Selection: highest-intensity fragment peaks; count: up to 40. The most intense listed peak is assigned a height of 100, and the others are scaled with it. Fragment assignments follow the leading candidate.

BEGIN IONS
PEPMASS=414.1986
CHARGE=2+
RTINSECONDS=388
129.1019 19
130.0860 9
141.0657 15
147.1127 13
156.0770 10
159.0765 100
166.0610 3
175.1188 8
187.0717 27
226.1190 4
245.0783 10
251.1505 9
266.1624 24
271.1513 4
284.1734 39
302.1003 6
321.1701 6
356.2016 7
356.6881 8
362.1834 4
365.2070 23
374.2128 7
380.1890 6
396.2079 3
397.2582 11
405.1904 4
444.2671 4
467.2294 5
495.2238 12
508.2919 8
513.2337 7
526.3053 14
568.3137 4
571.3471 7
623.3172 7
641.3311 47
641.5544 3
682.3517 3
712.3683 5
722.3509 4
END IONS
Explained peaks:
- 159.0765: a2
- 641.3311: y5
- 284.1734: y2
- 187.0717: b2
- 266.1624: y2-18
- 129.1019: y1-18
- 526.3053: y4
- 147.1127: y1
- 495.2238: internal DEIH
- 397.2582: y3
- 245.0783: internal DE
- 130.0860: y1-17
- 251.1505: internal IH
- 508.2919: y4-18
- 356.6881: y6(2+)
- 623.3172: y5-18
- 321.1701: y5(2+)
- 302.1003: b3
- 712.3683: y6
- 405.1904: precursor-18(2+)
Assignment: DADEIHK (prob. 95%)
Molecular formula: C34H54N10O14; Share of listed intensity explained: 74%; Bonds covered: 6 of 6; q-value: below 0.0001

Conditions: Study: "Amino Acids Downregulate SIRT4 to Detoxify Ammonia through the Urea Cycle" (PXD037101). Organism(s): Mus musculus. Sample conditions: material: liver; extract: carbamyl-lysine peptide immunoenrichment. The proteins underwent trypsin digestion. MS/MS on Orbitrap Fusion Lumos, fragmentation by HCD.